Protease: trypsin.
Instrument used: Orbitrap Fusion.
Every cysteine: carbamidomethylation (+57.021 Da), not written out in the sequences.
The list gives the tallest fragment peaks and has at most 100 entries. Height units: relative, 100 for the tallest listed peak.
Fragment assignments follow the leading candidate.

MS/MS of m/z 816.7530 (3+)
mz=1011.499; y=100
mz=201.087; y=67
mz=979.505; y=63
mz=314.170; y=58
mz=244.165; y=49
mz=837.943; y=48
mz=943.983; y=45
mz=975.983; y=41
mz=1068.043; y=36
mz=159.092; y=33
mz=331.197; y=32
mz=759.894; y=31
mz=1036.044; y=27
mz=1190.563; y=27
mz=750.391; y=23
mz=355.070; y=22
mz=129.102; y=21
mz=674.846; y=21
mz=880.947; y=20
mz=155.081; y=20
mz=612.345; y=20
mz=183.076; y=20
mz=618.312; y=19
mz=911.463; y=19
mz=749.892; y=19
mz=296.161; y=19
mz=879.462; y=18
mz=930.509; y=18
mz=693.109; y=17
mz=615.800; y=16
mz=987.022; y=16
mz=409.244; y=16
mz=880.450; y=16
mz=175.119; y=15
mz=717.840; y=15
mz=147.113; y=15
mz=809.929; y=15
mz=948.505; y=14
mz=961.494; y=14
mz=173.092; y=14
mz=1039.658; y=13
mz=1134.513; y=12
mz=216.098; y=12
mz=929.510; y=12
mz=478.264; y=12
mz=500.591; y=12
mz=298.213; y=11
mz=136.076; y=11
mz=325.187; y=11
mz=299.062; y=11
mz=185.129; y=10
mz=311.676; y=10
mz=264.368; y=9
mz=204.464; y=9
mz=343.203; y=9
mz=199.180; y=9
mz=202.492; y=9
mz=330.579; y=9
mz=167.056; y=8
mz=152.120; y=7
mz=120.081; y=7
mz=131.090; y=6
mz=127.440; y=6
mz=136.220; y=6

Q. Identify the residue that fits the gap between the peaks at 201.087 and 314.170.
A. Spacing 113.083 -> leucine or isoleucine (L/I), residue mass 113.084.

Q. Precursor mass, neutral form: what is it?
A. Subtract 1.00728 from the m/z and multiply the result by 3: 2447.237 Da.

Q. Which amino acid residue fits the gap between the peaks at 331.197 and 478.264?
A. They sit 147.067 apart, and that matches phenylalanine (F) (residue mass 147.068).

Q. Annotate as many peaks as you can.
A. 1011.499 = y20++ | 201.087 = b2+ | 979.505 = y20-CH4SO++ | 314.170 = b3+ | 244.165 = y2+ | 837.943 = y17++ | 943.983 = y19-CH4SO++ | 975.983 = y19++ | 1068.043 = y21++ | 331.197 = y3+ | 759.894 = y15++ | 1036.044 = y21-CH4SO++ | 129.102 = y1-H2O+ | 674.846 = y13++ | 183.076 = b2-H2O+ | 911.463 = y18++ | 296.161 = b3-H2O+ | 879.462 = y18-CH4SO++ | 930.509 = y10-H2O+ | 409.244 = b4-H2O+ | 147.113 = y1+ | 948.505 = y10+ | 173.092 = a2+ | 216.098 = int(GGT) | 478.264 = y4+ | 298.213 = int(ALL) | 185.129 = int(AL) | 120.081 = F immonium

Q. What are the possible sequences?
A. EALLAEM(ox)GVAVREDGGTVGVFSPK
Chance of being right: 99%

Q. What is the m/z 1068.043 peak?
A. m/z 1068.043 represents y21++, namely the last 21 residues (LAEMGVAVREDGGTVGVFSPK), charge 2+.